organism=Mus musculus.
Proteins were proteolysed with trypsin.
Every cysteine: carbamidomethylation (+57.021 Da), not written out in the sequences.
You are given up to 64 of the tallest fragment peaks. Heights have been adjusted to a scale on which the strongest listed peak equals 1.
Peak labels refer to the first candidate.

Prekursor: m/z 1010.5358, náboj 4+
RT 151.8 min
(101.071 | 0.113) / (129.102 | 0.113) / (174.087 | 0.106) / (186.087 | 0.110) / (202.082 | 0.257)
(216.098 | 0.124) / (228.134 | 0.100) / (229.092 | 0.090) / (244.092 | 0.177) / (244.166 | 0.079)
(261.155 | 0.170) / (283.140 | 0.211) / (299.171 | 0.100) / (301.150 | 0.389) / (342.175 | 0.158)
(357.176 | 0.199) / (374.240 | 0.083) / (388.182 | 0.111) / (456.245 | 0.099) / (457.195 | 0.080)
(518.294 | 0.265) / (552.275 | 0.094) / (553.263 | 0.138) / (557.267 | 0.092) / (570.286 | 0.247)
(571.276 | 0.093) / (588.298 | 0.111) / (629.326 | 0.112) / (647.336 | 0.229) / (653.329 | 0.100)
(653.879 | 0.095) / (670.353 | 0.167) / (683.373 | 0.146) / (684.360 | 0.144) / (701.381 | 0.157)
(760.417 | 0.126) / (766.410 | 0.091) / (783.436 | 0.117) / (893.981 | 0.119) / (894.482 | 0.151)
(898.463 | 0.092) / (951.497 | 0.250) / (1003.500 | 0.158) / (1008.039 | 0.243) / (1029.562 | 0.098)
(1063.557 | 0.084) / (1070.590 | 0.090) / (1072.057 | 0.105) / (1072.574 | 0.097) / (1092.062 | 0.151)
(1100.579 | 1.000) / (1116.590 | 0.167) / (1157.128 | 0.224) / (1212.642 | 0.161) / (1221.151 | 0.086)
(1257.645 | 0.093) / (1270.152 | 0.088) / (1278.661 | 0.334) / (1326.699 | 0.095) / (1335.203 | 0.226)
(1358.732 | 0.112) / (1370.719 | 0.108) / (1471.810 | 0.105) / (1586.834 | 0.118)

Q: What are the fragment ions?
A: {"101.07": "imm Q", "129.10": "y1-H2O", "174.09": "a2", "186.09": "int GQ", "202.08": "b2", "216.10": "int SQ", "228.13": "int LN", "229.09": "int NN", "244.09": "int DQ", "261.16": "y2", "283.14": "b3-H2O", "299.17": "int QLG", "301.15": "b3", "342.18": "int LNN", "357.18": "int LDQ", "374.24": "y3", "388.18": "b4", "456.25": "int NLLD", "518.29": "y5", "570.29": "b6-H2O", "571.28": "b6-NH3", "588.30": "b6", "629.33": "y6-H2O", "647.34": "y6", "683.37": "b7-H2O", "684.36": "b7-NH3", "701.38": "b7", "760.42": "y7", "893.98": "y16²⁺", "894.48": "y16²⁺ M+1", "898.46": "b9-H2O", "951.50": "y17²⁺", "1003.50": "y9", "1008.04": "y18²⁺", "1029.56": "b10", "1063.56": "y19-NH3²⁺", "1072.06": "y19²⁺", "1092.06": "y20-NH3²⁺", "1100.58": "y20²⁺", "1116.59": "y10", "1157.13": "y21²⁺", "1212.64": "y22-NH3²⁺", "1221.15": "y22²⁺", "1257.65": "b12", "1270.15": "y23-NH3²⁺", "1278.66": "y23²⁺", "1326.70": "y24-NH3²⁺", "1335.20": "y24²⁺", "1358.73": "y12", "1370.72": "b13", "1471.81": "y13", "1586.83": "y14"}

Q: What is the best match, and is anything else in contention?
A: NSVSSLLSQLNNLLDQLGQLDTVDLNKLNEIEGSLNK
Match probability: 99%

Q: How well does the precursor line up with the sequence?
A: Error +0.5 ppm vs. calculated m/z 1010.5353.

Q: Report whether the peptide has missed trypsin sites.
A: The peptide has 1, after K27.

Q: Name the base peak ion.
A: m/z 1100.579 is y20²⁺: the last 20 residues (GQLDTVDLNKLNEIEGSLNK), charge 2+.